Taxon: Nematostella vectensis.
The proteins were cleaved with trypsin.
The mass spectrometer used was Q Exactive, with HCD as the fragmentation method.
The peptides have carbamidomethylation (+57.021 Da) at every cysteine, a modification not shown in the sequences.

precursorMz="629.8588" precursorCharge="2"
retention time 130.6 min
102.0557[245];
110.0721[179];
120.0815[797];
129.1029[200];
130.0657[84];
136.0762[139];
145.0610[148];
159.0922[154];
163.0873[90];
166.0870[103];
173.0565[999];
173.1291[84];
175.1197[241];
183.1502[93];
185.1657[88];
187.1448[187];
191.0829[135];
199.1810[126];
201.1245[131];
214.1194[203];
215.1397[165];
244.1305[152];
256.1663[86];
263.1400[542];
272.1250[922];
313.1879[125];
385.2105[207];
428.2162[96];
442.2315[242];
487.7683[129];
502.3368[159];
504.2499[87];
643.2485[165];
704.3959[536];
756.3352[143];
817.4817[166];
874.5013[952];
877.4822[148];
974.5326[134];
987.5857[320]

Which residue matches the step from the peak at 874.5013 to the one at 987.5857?
The difference is 113.0844, which corresponds to leucine or isoleucine (L/I), residue mass 113.0841.

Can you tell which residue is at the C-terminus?
Arginine, symbol R.

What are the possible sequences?
(carb)-EVLGISDTLIR
Estimated confidence: very likely, 90%

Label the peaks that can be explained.
ion	m/z
Imm-E	102.0557
a1	145.0610
b1	173.0565
internal-IS-28	173.1291
y1	175.1197
internal-TL-28	187.1448
internal-IS	201.1245
internal-TL	215.1397
a2	244.1305
b2	272.1250
b3	385.2105
b4	442.2315
y4	502.3368
y6	704.3959
y7	817.4817
y8	874.5013
y9	987.5857

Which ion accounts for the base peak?
m/z 173.0565 is labelled b1, which refers to the first residue (E), charge 1+.

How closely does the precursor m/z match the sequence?
The calculated m/z equals 629.8537; accordingly, the error equals +8.1 ppm.